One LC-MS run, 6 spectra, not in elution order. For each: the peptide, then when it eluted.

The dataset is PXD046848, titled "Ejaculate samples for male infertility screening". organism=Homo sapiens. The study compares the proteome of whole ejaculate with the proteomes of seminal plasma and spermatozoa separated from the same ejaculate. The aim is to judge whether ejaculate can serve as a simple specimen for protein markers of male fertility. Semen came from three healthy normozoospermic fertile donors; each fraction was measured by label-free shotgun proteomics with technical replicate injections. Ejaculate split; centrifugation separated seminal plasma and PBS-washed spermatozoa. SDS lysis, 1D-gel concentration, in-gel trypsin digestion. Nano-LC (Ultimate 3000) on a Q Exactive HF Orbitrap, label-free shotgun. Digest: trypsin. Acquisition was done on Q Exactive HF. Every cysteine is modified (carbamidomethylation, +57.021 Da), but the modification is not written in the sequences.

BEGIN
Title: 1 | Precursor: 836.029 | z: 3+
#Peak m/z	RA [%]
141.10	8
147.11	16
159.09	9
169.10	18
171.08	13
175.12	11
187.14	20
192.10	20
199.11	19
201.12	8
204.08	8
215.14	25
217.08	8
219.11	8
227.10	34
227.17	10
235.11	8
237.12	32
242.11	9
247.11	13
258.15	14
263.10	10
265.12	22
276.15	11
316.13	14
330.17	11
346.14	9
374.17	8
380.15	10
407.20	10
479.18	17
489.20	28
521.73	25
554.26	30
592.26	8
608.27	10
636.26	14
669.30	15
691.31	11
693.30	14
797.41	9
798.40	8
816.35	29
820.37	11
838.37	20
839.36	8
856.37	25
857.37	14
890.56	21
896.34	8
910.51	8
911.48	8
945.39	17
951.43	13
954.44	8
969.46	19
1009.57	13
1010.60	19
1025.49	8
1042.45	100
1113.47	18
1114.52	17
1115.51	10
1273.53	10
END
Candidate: YTDFDTLIYTCAPEFDFMEK (confidence 0.99)
Peak labels: [(147.11, "y1"), (276.15, "y2"), (407.20, "y3"), (554.26, "y4"), (669.30, "y5"), (816.35, "y6"), (945.39, "y7"), (1042.45, "y8"), (521.73, "y8^2"), (1113.47, "y9"), (1273.53, "y10"), (265.12, "b2"), (380.15, "b3"), (856.37, "b7"), (969.46, "b8"), (258.15, "y2-H2O"), (247.11, "b2-H2O"), (838.37, "b7-H2O"), (951.43, "b8-H2O"), (1114.52, "b9-H2O"), (237.12, "a2"), (141.10, "internal AP-CO"), (169.10, "internal AP"), (187.14, "internal TL-CO"), (199.11, "internal PE-CO"), (215.14, "internal TL"), (217.08, "internal TD"), (227.10, "internal PE"), (227.17, "internal LI"), (235.11, "internal DF-CO"), (263.10, "internal DF"), (330.17, "internal DTL"), (374.17, "internal PEF"), (479.18, "internal TDFD"), (489.20, "internal PEFD"), (636.26, "internal PEFDF")]
Eluted at 74.1 min

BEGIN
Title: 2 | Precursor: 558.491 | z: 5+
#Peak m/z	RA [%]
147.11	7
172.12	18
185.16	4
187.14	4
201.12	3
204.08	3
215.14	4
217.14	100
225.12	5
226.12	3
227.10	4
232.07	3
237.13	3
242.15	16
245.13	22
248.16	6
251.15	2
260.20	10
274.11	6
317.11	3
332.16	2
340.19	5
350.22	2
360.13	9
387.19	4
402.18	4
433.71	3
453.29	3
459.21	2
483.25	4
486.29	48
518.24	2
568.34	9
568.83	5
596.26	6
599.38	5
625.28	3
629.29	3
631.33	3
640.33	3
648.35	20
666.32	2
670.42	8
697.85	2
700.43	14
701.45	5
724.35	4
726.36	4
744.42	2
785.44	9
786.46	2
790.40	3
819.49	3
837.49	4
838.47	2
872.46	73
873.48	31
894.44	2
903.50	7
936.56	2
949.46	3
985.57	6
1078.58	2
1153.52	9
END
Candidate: LQCVDLHVISNDVCAQVHPQKVTK (confidence 0.99)
Peak labels: [(147.11, "y1"), (248.16, "y2"), (700.43, "y6"), (837.49, "y7"), (936.56, "y8"), (568.34, "y10^2"), (648.35, "y11^2"), (242.15, "b2"), (402.18, "b3"), (433.71, "b7^2"), (483.25, "b8^2"), (1078.58, "b9"), (640.33, "b11^2"), (697.85, "b12^2"), (819.49, "y7-H2O"), (225.12, "b2-NH3"), (631.33, "b11-H2O^2")]
Eluted at 38.5 min

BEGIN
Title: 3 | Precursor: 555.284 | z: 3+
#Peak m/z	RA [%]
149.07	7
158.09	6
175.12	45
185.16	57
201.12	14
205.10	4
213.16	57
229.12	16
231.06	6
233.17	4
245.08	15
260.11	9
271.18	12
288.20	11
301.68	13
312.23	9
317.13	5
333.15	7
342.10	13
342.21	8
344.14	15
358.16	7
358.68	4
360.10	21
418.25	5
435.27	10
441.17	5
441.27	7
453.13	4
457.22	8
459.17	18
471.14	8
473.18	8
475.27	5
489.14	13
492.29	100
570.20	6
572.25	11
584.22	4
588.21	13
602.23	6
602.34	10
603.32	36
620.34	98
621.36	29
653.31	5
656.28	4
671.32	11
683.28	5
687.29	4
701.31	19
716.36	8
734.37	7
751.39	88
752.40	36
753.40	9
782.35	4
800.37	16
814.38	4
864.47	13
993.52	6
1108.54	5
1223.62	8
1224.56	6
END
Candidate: VLVEDDEIMQGFIR (confidence 0.99)
Peak labels: [(175.12, "y1"), (288.20, "y2"), (435.27, "y3"), (492.29, "y4"), (620.34, "y5"), (751.39, "y6"), (864.47, "y7"), (993.52, "y8"), (1108.54, "y9"), (213.16, "b2"), (312.23, "b3"), (441.27, "b4"), (671.32, "b6"), (800.37, "b7"), (158.09, "y1-NH3"), (271.18, "y2-NH3"), (418.25, "y3-NH3"), (475.27, "y4-NH3"), (603.32, "y5-NH3"), (734.37, "y6-NH3"), (653.31, "b6-H2O"), (782.35, "b7-H2O"), (185.16, "a2"), (201.12, "internal VE-CO"), (205.10, "internal GF"), (229.12, "internal VE"), (231.06, "internal DD"), (245.08, "internal ED"), (260.11, "internal MQ"), (333.15, "internal QGF"), (342.10, "internal EDD-H2O"), (344.14, "internal VED"), (358.16, "internal DEI"), (360.10, "internal EDD"), (459.17, "internal VEDD"), (473.18, "internal DDEI"), (489.14, "internal EDDE")]
Eluted at 56.8 min

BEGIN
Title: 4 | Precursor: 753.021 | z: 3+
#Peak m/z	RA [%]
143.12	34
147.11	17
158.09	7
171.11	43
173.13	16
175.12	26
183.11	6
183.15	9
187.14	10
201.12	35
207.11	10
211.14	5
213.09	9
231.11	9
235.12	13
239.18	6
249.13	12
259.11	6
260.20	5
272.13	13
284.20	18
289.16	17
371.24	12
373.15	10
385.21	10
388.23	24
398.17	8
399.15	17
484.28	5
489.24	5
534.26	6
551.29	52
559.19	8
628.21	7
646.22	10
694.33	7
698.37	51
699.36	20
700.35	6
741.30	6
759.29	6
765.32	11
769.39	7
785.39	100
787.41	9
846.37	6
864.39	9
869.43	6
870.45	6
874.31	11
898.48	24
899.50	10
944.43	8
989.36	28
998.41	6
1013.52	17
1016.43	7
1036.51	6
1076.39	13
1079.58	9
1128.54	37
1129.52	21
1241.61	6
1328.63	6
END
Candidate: AVISPDGECSIDDLSFYVNR (confidence 0.99)
Peak labels: [(175.12, "y1"), (289.16, "y2"), (388.23, "y3"), (551.29, "y4"), (698.37, "y5"), (785.39, "y6"), (898.48, "y7"), (1013.52, "y8"), (1128.54, "y9"), (1241.61, "y10"), (1328.63, "y11"), (171.11, "b2"), (284.20, "b3"), (769.39, "b8"), (1016.43, "b10"), (1129.52, "b11"), (158.09, "y1-NH3"), (272.13, "y2-NH3"), (534.26, "y4-NH3"), (998.41, "b10-H2O"), (143.12, "a2"), (173.13, "internal IS-CO"), (183.11, "internal IS-H2O"), (201.12, "internal IS"), (213.09, "internal PD"), (398.17, "internal SFY"), (399.15, "internal PDGE"), (559.19, "internal PDGEC"), (646.22, "internal PDGECS")]
Eluted at 55.1 min

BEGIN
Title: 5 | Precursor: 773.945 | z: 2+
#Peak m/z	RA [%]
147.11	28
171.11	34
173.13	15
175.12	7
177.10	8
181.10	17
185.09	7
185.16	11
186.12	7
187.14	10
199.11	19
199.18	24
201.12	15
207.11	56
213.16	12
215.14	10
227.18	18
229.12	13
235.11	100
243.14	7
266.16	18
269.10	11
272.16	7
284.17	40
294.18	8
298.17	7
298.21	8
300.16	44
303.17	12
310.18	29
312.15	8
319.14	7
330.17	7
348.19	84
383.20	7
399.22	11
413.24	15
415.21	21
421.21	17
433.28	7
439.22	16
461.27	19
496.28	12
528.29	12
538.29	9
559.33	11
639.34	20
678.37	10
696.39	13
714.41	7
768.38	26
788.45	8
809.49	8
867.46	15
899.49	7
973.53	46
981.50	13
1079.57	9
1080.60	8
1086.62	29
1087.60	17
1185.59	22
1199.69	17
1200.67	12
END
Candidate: AYILLGQFLLMHK (confidence 0.99)
Peak labels: [(147.11, "y1"), (284.17, "y2"), (415.21, "y3"), (528.29, "y4"), (788.45, "y6"), (973.53, "y8"), (1086.62, "y9"), (1199.69, "y10"), (235.11, "b2"), (348.19, "b3"), (461.27, "b4"), (266.16, "y2-H2O"), (899.49, "y7-NH3"), (207.11, "a2"), (171.11, "internal LG"), (199.18, "internal IL-CO"), (227.18, "internal IL"), (269.10, "internal MH")]
Eluted at 70.1 min

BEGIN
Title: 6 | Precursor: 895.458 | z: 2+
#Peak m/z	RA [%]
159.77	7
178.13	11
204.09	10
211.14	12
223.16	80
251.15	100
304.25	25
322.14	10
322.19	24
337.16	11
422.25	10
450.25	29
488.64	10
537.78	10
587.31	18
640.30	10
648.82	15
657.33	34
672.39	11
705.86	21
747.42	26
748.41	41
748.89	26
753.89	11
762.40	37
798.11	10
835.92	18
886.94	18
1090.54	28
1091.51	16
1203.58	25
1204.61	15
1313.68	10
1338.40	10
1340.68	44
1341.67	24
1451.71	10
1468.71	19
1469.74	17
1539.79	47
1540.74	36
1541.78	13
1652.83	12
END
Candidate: HLAQHLNNDRNPLFT (confidence 0.99)
Peak labels: [(747.42, "y6"), (1090.54, "y9"), (1340.68, "y11"), (1468.71, "y12"), (1539.79, "y13"), (1652.83, "y14"), (251.15, "b2"), (322.19, "b3"), (450.25, "b4"), (587.31, "b5"), (657.33, "b11^2"), (705.86, "b12^2"), (762.40, "b13^2"), (835.92, "b14^2"), (1451.71, "y12-NH3"), (648.82, "b11-NH3^2"), (753.89, "b13-NH3^2"), (223.16, "a2"), (422.25, "a4"), (886.94, "prec-NH3^2"), (211.14, "internal PL")]
Eluted at 23.6 min